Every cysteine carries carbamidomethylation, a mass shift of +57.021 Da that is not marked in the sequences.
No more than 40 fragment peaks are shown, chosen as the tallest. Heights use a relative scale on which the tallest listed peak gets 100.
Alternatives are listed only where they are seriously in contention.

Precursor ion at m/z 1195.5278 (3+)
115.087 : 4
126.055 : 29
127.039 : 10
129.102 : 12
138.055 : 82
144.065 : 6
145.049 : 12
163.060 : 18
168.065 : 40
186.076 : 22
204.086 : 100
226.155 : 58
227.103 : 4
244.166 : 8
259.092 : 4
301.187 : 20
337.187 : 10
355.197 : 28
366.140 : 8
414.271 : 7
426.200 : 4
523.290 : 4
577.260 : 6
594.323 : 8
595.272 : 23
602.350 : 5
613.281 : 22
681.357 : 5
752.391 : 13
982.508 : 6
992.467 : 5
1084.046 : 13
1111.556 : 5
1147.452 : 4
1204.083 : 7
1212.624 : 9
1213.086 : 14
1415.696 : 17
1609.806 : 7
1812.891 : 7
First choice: EEPKEPAASAPEAQANSTLGPK carrying about 1362 Da of N-glycan of unsettled composition, fairly confident
Peak identities:
y1-H2O	129.102
oxonium HexNAc fragment	138.055
oxonium HexNAc fragment	144.065
oxonium HexNAc-2H2O	168.065
oxonium HexNAc-H2O	186.076
oxonium HexNAc	204.086
y2-H2O	226.155
EP internal	227.103
y2	244.166
b2	259.092
y3	301.187
EPK-H2O internal	337.187
EPK internal	355.197
oxonium HexHexNAc	366.140
y4	414.271
PEAQ internal	426.200
PKEPA internal	523.290
PKEPAA internal	594.323
b5-H2O	595.272
y6	602.350
b5	613.281
y20++	982.508
b10-H2O	992.467
Y0++	1111.556
y12	1212.624
Y1++	1213.086
y17	1609.806

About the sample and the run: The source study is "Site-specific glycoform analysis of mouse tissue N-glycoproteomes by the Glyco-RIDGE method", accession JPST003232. The origin of the sample is Mus musculus. Tissue proteins digested, glycopeptides enriched and desialylated (sialidase), optionally fractionated on ODS; analysed on monolithic column nanoLC with LTQ Orbitrap Velos, data-dependent HCD. Protein digestion was performed with trypsin. Measurements were performed with LTQ Orbitrap Velos as the instrument.